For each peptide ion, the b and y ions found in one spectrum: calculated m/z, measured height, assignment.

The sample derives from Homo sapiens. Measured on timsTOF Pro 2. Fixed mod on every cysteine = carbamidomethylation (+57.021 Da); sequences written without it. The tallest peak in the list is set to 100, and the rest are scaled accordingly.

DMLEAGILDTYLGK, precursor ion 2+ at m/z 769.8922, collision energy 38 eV
204.134   5% (y2+)
247.075   59% (b2+)
317.218   21% (y3+)
360.159   67% (b3+)
480.282   41% (y4+)
489.201   49% (b4+)
560.238   20% (b5+)
581.329   28% (y5+)
617.260   45% (b6+)
696.356   39% (y6+)
730.344   13% (b7+)
809.440   100% (y7+)
843.428   5% (b8+)
922.524   33% (y8+)
958.455   8% (b9+)
979.546   91% (y9+)
1050.583   81% (y10+)
1059.503   3% (b10+)
1179.626   45% (y11+)
1222.566   2% (b11+)
1292.710   12% (y12+)
1423.750   2% (y13+)

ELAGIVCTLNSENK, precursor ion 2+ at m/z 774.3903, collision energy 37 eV
371.193   100% (b4+)
390.198   30% (y3+)
477.230   37% (y4+)
484.277   40% (b5+)
583.345   37% (b6+)
591.273   32% (y5+)
704.357   6% (y6+)
805.405   71% (y7+)
844.423   6% (b8+)
965.436   49% (y8+)
1064.504   37% (y9+)
1177.588   43% (y10+)
1234.610   25% (y11+)
1287.625   26% (b12+)
1305.647   28% (y12+)

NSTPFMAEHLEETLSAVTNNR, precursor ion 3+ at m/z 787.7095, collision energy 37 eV
303.130   39% (b3+)
504.252   48% (y4+)
603.321   57% (y5+)
674.358   50% (y6+)
693.803   93% (b12++)
761.390   100% (y7+)
842.418   18% (y15++)
874.474   64% (y8+)
907.939   56% (y16++)
975.522   73% (y9+)
1029.999   41% (y18++)
1080.523   27% (y19++)
1104.564   18% (y10+)